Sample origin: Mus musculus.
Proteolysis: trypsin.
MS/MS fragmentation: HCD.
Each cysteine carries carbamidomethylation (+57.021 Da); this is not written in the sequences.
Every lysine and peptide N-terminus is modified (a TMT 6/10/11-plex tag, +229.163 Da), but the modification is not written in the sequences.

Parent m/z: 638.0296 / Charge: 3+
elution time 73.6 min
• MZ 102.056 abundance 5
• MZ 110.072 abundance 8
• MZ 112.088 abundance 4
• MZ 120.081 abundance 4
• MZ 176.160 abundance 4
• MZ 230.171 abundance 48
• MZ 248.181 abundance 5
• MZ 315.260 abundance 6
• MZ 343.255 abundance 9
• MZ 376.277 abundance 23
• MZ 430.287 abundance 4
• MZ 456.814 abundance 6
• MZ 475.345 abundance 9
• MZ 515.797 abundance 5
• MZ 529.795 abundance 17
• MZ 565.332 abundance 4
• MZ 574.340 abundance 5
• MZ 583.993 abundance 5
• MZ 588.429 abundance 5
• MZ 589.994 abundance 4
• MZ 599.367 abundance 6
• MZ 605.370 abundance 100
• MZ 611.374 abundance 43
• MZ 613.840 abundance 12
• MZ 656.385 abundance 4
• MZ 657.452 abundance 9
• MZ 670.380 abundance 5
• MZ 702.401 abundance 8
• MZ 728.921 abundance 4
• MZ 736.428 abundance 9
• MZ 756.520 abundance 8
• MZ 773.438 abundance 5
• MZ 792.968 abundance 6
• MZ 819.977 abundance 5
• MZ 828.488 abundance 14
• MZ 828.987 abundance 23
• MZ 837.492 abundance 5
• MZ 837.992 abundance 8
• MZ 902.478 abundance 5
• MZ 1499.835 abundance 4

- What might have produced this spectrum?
  LSSGQAERVS[+79.9663]LVK
Estimated confidence: 0.99

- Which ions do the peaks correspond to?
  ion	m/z
prec-H3PO4 3+	605.370
tag ion	230.171
y1	376.277
b8 2+	529.795
b10-H3PO4 2+	613.840
y2	475.345
y4-H3PO4	657.452
y12-H3PO4 2+	736.428
b1	343.255
y5-H3PO4	756.520
b5	702.401
y6-H3PO4 2+	456.814
a1	315.260
b6	773.438
y3	588.429
Imm-E	102.056
b7	902.478
b4	574.340
b11-H3PO4 2+	670.380
b2	430.287
Imm-R-NH3	112.088